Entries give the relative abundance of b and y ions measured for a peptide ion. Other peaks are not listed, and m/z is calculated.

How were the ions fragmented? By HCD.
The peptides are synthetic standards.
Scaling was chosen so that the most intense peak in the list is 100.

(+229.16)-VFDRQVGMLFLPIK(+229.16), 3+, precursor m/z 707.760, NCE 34
> 293.710; 33.3 y3^2+
> 329.239; 4.2 b1
> 350.252; 8.3 y4^2+
> 374.221; 8.3 b4^2+
> 376.276; 25.0 y1
> 489.360; 8.3 y2
> 581.816; 12.5 b8^2+
> 586.413; 100.0 y3
> 591.334; 8.3 b3
> 638.358; 33.3 b9^2+
> 699.497; 12.5 y4
> 711.892; 62.5 b10^2+
> 765.973; 12.5 y11^2+
> 768.434; 58.3 b11^2+
> 846.565; 4.2 y5
> 897.021; 4.2 y13^2+

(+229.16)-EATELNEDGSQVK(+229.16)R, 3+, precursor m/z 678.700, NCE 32
> 175.119; 7.4 y1
> 359.213; 7.4 b1
> 430.250; 3.7 b2
> 452.282; 100.0 y6^2+
> 509.796; 14.8 y7^2+
> 531.298; 3.7 b3
> 660.340; 14.8 b4
> 687.881; 11.1 y10^2+
> 773.424; 7.4 b5
> 802.926; 3.7 y12^2+
> 838.444; 11.1 y13^2+
> 887.467; 3.7 b6
> 930.491; 11.1 b13^2+
> 1016.510; 3.7 b7
> 1131.537; 25.9 b8

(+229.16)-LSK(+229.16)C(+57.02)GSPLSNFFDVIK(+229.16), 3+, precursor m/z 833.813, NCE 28
> 343.254; 22.0 b1
> 376.276; 82.0 y1
> 394.276; 9.0 b3^2+
> 430.286; 5.0 b2
> 474.291; 7.0 b4^2+
> 489.360; 74.0 y2
> 502.802; 6.0 b5^2+
> 546.318; 64.0 b6^2+
> 588.428; 78.0 y3
> 651.386; 63.0 b8^2+
> 694.902; 39.0 b9^2+
> 703.455; 62.0 y4
> 704.906; 20.0 y10^2+
> 751.924; 65.0 b10^2+
> 825.458; 100.0 b11^2+
> 850.524; 65.0 y5
> 898.992; 28.0 b12^2+
> 956.506; 52.0 b13^2+
> 997.592; 17.0 y6
> 1006.040; 20.0 b14^2+
> 1062.582; 9.0 b15^2+
> 1079.093; 5.0 y15^2+
> 1091.628; 9.0 b6
> 1111.635; 11.0 y7
> 1198.667; 9.0 y8
> 1408.804; 6.0 y10

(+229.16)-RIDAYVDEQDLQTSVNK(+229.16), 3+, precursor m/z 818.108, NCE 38
> 307.695; 16.0 b3^2+
> 343.213; 5.0 b4^2+
> 376.276; 22.0 y1
> 386.271; 4.0 b1
> 424.745; 9.0 b5^2+
> 474.279; 8.0 b6^2+
> 490.319; 39.0 y2
> 499.355; 1.0 b2
> 531.793; 63.0 b7^2+
> 589.387; 20.0 y3
> 596.314; 16.0 b8^2+
> 614.382; 16.0 b3
> 660.343; 13.0 b9^2+
> 676.419; 33.0 y4
> 685.419; 4.0 b4
> 717.857; 100.0 b10^2+
> 774.399; 11.0 b11^2+
> 777.467; 36.0 y5
> 838.428; 10.0 b12^2+
> 848.483; 6.0 b5
> 905.525; 15.0 y6
> 947.551; 4.0 b6
> 1018.609; 5.0 y7
> 1062.578; 13.0 b7
> 1133.636; 2.0 y8
> 1191.621; 6.0 b8
> 1319.679; 3.0 b9
> 1434.706; 9.0 b10

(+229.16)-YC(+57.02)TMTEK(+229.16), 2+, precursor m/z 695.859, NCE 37
> 376.276; 100.0 y1
> 393.234; 74.0 b1
> 505.318; 34.0 y2
> 553.264; 54.0 b2
> 606.366; 62.0 y3
> 654.312; 44.0 b3
> 737.406; 42.0 y4
> 785.352; 41.0 b4
> 838.454; 46.0 y5
> 886.400; 25.0 b5
> 998.485; 88.0 y6
> 1015.443; 31.0 b6

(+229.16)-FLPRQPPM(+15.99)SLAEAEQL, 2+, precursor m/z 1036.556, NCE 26
> 260.160; 14.0 y2
> 377.239; 24.0 b1
> 389.203; 4.0 y3
> 460.240; 5.0 y4
> 490.323; 41.0 b2
> 589.283; 5.0 y5
> 660.320; 4.0 y6
> 706.900; 5.0 b10^2+
> 742.418; 10.0 b11^2+
> 743.477; 5.0 b4
> 791.898; 3.0 y14^2+
> 806.940; 49.0 b12^2+
> 842.458; 23.0 b13^2+
> 871.535; 24.0 b5
> 906.979; 79.0 b14^2+
> 971.009; 100.0 b15^2+
> 1201.577; 13.0 y11
> 1483.829; 7.0 b11
> 1582.789; 11.0 y14
> 1612.872; 3.0 b12
> 1695.873; 4.0 y15

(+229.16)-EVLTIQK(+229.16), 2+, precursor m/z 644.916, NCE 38
> 359.213; 100.0 b1
> 376.276; 53.9 y1
> 458.281; 73.1 b2
> 504.334; 61.5 y2
> 571.365; 53.9 b3
> 617.418; 34.6 y3
> 672.413; 61.5 b4
> 718.466; 53.9 y4
> 785.497; 23.1 b5
> 831.550; 42.3 y5
> 913.556; 19.2 b6
> 930.619; 30.8 y6

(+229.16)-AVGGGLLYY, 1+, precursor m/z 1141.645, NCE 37
> 301.207; 73.0 b1
> 345.145; 3.0 y2
> 400.276; 35.0 b2
> 457.297; 22.0 b3
> 514.319; 23.0 b4
> 571.340; 100.0 b5
> 684.424; 87.0 b6
> 797.508; 37.0 b7
> 960.572; 6.0 b8

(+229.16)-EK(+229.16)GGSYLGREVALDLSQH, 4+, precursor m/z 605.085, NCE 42
> 156.077; 100.0 y1
> 284.135; 1.0 y2
> 359.213; 6.0 b1
> 371.167; 3.0 y3
> 415.760; 2.0 b4^2+
> 459.276; 7.0 b5^2+
> 469.610; 5.0 b9^3+
> 484.251; 1.0 y4
> 512.624; 5.0 b10^3+
> 540.808; 9.0 b6^2+
> 545.647; 3.0 b11^3+
> 569.326; 10.0 b12^3+
> 597.350; 10.0 b7^2+
> 607.021; 5.0 b13^3+
> 625.861; 4.0 b8^2+
> 645.363; 58.0 b14^3+
> 683.058; 3.0 b15^3+
> 768.433; 2.0 b10^2+
> 817.967; 3.0 b11^2+
> 853.486; 7.0 b12^2+
> 910.028; 1.0 b13^2+
> 967.541; 12.0 b14^2+
> 1080.609; 1.0 b6

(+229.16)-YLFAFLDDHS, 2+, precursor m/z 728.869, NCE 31
> 243.109; 89.0 y2
> 358.136; 57.0 y3
> 393.234; 36.0 b1
> 473.163; 29.0 y4
> 506.318; 36.0 b2
> 586.247; 16.0 y5
> 653.386; 42.0 b3
> 676.348; 55.0 b9^2+
> 724.423; 78.0 b4
> 733.315; 11.0 y6
> 804.352; 5.0 y7
> 871.492; 61.0 b5
> 951.421; 6.0 y8
> 984.576; 22.0 b6
> 1064.505; 5.0 y9
> 1099.603; 46.0 b7
> 1214.630; 100.0 b8

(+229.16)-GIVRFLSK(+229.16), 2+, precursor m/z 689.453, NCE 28
> 287.192; 71.0 b1
> 328.226; 7.0 b4^2+
> 376.276; 73.0 y1
> 400.276; 65.0 b2
> 440.284; 9.0 y5^2+
> 458.303; 5.0 b6^2+
> 463.308; 100.0 y2
> 489.819; 13.0 y6^2+
> 499.344; 43.0 b3
> 501.819; 5.0 b7^2+
> 576.392; 37.0 y3
> 655.445; 53.0 b4
> 723.460; 99.0 y4
> 802.514; 13.0 b5
> 879.561; 12.0 y5
> 978.630; 14.0 y6
> 1002.630; 23.0 b7

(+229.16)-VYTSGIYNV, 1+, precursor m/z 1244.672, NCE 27
> 329.239; 26.0 b1
> 395.193; 2.0 y3
> 492.302; 30.0 b2
> 593.350; 35.0 b3
> 680.382; 26.0 b4
> 737.403; 41.0 b5
> 753.378; 2.0 y7
> 850.487; 100.0 b6
> 916.441; 6.0 y8
> 1013.551; 58.0 b7
> 1127.593; 40.0 b8

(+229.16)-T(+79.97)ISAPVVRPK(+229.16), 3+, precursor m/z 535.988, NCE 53
> 237.168; 3.0 y2^2+
> 364.753; 2.0 y4^2+
> 376.276; 38.0 y1
> 411.184; 6.0 b1
> 462.813; 9.0 y6^2+
> 473.328; 100.0 y2
> 498.332; 4.0 y7^2+
> 524.268; 1.0 b2
> 541.848; 5.0 y8^2+
> 598.390; 2.0 y9^2+
> 629.430; 2.0 y3
> 682.337; 3.0 b4
> 728.498; 2.0 y4
> 827.566; 1.0 y5
> 924.619; 11.0 y6
> 995.656; 3.0 y7
> 1082.688; 6.0 y8

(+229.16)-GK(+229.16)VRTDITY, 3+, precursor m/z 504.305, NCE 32
> 182.081; 53.6 y1
> 283.129; 32.1 y2
> 558.351; 100.0 b6^2+
> 614.893; 25.0 b7^2+
> 665.416; 42.9 b8^2+